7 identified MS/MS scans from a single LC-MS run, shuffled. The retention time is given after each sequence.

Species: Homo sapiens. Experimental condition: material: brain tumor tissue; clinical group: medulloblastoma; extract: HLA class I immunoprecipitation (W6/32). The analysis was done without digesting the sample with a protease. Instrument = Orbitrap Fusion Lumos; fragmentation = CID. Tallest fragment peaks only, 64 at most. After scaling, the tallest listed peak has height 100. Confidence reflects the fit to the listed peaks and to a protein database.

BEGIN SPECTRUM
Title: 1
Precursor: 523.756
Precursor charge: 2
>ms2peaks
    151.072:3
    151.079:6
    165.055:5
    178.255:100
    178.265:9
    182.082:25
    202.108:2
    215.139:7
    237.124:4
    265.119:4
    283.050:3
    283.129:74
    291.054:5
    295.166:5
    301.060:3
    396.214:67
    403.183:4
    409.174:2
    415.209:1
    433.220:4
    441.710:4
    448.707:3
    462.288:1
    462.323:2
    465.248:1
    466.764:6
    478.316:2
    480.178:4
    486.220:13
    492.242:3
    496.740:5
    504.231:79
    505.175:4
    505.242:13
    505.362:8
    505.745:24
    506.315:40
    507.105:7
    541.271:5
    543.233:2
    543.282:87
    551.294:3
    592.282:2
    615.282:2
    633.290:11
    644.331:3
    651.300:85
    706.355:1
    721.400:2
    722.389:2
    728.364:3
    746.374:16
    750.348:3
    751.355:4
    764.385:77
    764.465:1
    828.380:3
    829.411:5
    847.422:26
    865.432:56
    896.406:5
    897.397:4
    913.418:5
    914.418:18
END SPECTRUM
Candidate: ISSDTFITY (0.99)
Interpreted peaks:
m/z 182.082: y1
m/z 215.139: int IT
m/z 265.119: y2-H2O
m/z 283.129: y2
m/z 396.214: y3
m/z 403.183: b4
m/z 486.220: b5-H2O
m/z 504.231: b5
m/z 543.282: y4
m/z 633.290: b6-H2O
m/z 644.331: y5
m/z 651.300: b6
m/z 746.374: b7-H2O
m/z 764.385: b7
m/z 828.380: y7-H2O
m/z 847.422: b8-H2O
m/z 865.432: b8
Retention time: 64.4 min

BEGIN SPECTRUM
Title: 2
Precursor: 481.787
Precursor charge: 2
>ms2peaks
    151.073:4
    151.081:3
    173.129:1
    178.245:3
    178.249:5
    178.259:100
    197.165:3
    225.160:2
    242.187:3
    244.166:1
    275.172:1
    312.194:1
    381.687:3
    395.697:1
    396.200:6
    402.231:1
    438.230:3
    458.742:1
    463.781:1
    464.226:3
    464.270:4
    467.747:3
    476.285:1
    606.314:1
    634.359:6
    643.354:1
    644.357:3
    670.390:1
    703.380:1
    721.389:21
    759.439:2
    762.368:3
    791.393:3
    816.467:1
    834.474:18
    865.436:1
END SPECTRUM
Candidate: KLSPVYAGK (0.99)
Interpreted peaks:
m/z 225.160: b2-NH3
m/z 242.187: b2
m/z 275.172: y3
m/z 312.194: b3-NH3
m/z 438.230: y4
m/z 634.359: y6
m/z 670.390: b6-H2O
m/z 703.380: y7-H2O
m/z 721.389: y7
m/z 759.439: b7
m/z 816.467: b8
m/z 834.474: y8
Retention time: 23.7 min

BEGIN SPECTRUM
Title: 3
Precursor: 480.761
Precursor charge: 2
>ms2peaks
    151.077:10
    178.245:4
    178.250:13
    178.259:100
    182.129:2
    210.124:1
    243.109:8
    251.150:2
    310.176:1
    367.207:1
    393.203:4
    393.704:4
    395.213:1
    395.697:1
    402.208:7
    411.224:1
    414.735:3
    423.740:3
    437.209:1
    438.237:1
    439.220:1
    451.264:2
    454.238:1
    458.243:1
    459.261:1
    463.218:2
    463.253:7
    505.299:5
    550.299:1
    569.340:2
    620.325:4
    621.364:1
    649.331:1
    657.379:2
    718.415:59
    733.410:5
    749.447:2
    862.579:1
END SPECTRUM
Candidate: GGQPPLTYK (0.99)
Interpreted peaks:
m/z 243.109: b3
m/z 310.176: y2
m/z 411.224: y3
m/z 414.735: y7-H2O 2+
m/z 423.740: y7 2+
m/z 550.299: b6
m/z 621.364: y5
m/z 718.415: y6
Retention time: 31.1 min

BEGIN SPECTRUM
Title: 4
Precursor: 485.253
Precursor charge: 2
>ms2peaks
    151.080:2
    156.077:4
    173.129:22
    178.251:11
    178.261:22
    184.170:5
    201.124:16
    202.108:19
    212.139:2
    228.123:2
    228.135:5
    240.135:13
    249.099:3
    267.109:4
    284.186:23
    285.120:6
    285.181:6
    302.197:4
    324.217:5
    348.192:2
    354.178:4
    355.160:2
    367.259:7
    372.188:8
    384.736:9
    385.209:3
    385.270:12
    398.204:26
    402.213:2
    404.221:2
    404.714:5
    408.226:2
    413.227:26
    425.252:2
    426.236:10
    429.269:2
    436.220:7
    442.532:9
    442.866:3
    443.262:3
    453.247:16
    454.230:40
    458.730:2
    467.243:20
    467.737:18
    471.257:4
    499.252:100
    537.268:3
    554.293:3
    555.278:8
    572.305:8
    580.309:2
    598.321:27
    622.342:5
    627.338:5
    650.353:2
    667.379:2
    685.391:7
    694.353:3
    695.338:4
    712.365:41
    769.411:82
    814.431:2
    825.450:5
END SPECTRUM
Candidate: GSLNVTLEH (0.99)
Interpreted peaks:
m/z 156.077: y1
m/z 173.129: int SL-CO
m/z 201.124: int SL
m/z 228.135: int LN
m/z 240.135: b3-H2O
m/z 267.109: y2-H2O
m/z 285.120: y2
m/z 354.178: b4-H2O
m/z 355.160: b4-NH3
m/z 372.188: b4
m/z 398.204: y3
m/z 404.221: y7-H2O 2+
m/z 404.714: y7-NH3 2+
m/z 413.227: y7 2+
m/z 443.262: a5
m/z 453.247: b5-H2O
m/z 454.230: b5-NH3
m/z 471.257: b5
m/z 499.252: y4
m/z 554.293: b6-H2O
m/z 555.278: b6-NH3
m/z 572.305: b6
m/z 580.309: y5-H2O
m/z 598.321: y5
m/z 667.379: b7-H2O
m/z 685.391: b7
m/z 694.353: y6-H2O
m/z 695.338: y6-NH3
m/z 712.365: y6
m/z 814.431: b8
m/z 825.450: y7
Retention time: 40.1 min

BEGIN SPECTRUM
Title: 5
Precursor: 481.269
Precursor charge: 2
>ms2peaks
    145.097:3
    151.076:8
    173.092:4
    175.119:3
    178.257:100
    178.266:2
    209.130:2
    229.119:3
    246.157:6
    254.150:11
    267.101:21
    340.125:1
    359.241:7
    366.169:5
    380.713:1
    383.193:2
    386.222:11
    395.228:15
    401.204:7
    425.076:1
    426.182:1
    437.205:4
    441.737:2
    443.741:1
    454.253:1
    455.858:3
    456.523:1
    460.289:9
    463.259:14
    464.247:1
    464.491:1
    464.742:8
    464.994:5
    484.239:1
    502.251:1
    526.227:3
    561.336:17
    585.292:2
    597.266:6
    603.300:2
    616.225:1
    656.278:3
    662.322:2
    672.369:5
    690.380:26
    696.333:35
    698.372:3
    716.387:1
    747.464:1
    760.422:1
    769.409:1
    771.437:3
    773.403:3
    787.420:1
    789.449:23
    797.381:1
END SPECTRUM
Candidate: ATVETTIAR (0.99)
Interpreted peaks:
m/z 145.097: a2
m/z 173.092: b2
m/z 175.119: y1
m/z 229.119: int VE
m/z 246.157: y2
m/z 254.150: b3-H2O
m/z 359.241: y3
m/z 383.193: b4-H2O
m/z 386.222: y7-H2O 2+
m/z 395.228: y7 2+
m/z 401.204: b4
m/z 460.289: y4
m/z 484.239: b5-H2O
m/z 502.251: b5
m/z 561.336: y5
m/z 585.292: b6-H2O
m/z 603.300: b6
m/z 672.369: y6-H2O
m/z 690.380: y6
m/z 698.372: b7-H2O
m/z 716.387: b7
m/z 769.409: b8-H2O
m/z 771.437: y7-H2O
m/z 787.420: b8
m/z 789.449: y7
Retention time: 28.8 min

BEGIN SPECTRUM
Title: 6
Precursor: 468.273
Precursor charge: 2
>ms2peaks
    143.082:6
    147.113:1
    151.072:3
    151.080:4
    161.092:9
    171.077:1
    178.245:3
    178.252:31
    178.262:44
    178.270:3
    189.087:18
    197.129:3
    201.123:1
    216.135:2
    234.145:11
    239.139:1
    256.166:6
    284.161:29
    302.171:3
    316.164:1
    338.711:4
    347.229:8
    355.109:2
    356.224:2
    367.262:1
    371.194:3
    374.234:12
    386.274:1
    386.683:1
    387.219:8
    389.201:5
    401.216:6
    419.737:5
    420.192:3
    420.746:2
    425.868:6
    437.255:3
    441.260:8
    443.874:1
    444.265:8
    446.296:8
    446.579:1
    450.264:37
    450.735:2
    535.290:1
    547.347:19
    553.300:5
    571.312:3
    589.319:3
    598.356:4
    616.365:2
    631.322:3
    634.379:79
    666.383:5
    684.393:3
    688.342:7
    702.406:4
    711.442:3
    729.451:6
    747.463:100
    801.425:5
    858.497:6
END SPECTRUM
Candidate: ISTSISLSK (0.98)
Interpreted peaks:
m/z 147.113: y1
m/z 201.123: b2
m/z 216.135: y2-H2O
m/z 234.145: y2
m/z 284.161: b3-H2O
m/z 302.171: b3
m/z 347.229: y3
m/z 371.194: b4-H2O
m/z 389.201: b4
m/z 547.347: y5
m/z 571.312: b6-H2O
m/z 589.319: b6
m/z 616.365: y6-H2O
m/z 634.379: y6
m/z 684.393: b7-H2O
m/z 702.406: b7
Retention time: 36.4 min

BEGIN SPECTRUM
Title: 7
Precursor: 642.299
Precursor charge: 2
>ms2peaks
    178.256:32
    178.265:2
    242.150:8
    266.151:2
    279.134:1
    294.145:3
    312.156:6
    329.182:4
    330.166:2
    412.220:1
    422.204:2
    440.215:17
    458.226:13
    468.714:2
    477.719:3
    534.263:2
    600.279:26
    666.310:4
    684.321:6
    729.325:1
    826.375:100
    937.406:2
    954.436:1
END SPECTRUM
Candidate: ESLQPEPSHPY (0.99)
Interpreted peaks:
m/z 242.150: int LQ
m/z 279.134: y2
m/z 312.156: b3-H2O
m/z 329.182: int SLQ
m/z 330.166: b3
m/z 440.215: b4-H2O
m/z 458.226: b4
m/z 468.714: y8-H2O 2+
m/z 477.719: y8 2+
m/z 534.263: y9 2+
m/z 600.279: y5
m/z 666.310: b6-H2O
m/z 684.321: b6
m/z 729.325: y6
m/z 826.375: y7
m/z 937.406: y8-NH3
m/z 954.436: y8
Retention time: 38.4 min